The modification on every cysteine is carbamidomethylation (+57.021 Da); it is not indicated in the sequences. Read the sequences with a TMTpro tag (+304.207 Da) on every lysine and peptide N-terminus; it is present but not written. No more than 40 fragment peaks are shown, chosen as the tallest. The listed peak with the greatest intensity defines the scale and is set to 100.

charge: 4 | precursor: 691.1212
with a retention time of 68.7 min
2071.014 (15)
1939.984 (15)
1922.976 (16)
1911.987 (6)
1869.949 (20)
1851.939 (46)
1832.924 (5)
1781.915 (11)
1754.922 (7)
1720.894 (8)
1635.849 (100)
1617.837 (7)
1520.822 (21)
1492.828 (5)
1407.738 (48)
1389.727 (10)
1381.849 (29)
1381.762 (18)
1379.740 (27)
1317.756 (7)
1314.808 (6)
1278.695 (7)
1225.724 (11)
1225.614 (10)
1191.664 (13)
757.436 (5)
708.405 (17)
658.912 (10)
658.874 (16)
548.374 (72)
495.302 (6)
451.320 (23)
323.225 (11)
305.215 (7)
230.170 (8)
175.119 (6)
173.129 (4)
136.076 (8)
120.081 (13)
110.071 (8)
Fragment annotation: 451.320: y1, 548.374: y2, 708.405: y3, 1191.664: b5, 1278.695: b6, 1407.738: b7, 1520.822: b8, 1635.849: b9, 1869.949: b11, 1389.727: b7-H2O, 1617.837: b9-H2O, 1851.939: b11-H2O, 1922.976: b12-H2O, 1379.740: a7, 1492.828: a8, 110.071: Imm-H, 120.081: Imm-F, 305.215: intact tag
Proposed peptide: SHKDDSEIDFSALCPK, probability 0.99
Elemental formula: C102[13C]21H196N24[15N]6O38S | Theoretical neutral mass: 2760.4574 Da | Precursor error: -0.6 ppm | Share of listed intensity explained: 68% | Cleavages seen: 9 of 15 | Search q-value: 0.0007 | Order taken from the database: S1-D5, F10-S11, A12-L13

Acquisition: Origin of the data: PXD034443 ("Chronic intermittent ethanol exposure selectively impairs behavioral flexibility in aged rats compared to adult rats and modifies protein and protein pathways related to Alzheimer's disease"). The sample originates from Rattus norvegicus. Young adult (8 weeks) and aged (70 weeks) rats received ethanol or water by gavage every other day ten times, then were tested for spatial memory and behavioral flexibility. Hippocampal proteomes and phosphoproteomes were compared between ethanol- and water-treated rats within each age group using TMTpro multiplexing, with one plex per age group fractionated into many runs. Sample conditions: material: hippocampus; time: young adult (8 weeks old at start); tmt mix: ethanol gavage and water gavage rats; fraction: 2. Digestion of the proteins employed trypsin. Instrument = Q Exactive HF.